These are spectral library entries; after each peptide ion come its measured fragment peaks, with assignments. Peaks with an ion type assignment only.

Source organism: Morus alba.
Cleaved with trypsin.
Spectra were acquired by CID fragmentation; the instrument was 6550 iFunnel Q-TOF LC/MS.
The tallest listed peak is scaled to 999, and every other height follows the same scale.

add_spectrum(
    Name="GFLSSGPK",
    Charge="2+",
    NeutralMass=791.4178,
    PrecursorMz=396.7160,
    mass_to_charge=[84.080, 86.096, 120.080, 147.111, 177.102, 205.097, 301.184, 388.221, 475.248, 588.330],
    h=[129, 544, 460, 46, 881, 386, 128, 89, 274, 999],
    assignment=["imm(K-NH3)", "imm(L/I)", "imm(F)", "y1", "a2", "b2", "y3", "y4", "y5", "y6"]
)
Confidence in the match: 98%

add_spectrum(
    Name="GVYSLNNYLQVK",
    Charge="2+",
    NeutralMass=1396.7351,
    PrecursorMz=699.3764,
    mass_to_charge=[86.097, 129.100, 136.074, 147.112, 246.178, 320.157, 374.233, 389.182, 487.324, 621.326, 650.386, 690.377, 878.470, 991.556, 1078.581],
    h=[145, 298, 999, 526, 121, 136, 312, 164, 197, 413, 164, 100, 363, 202, 245],
    assignment=["imm(L/I)", "a2", "imm(Y)", "y1", "y2", "b3", "y3", "b4-H2O", "y4", "y10++", "y5", "precursor-H2O++", "y7", "y8", "y9"]
)
Confidence in the match: 99%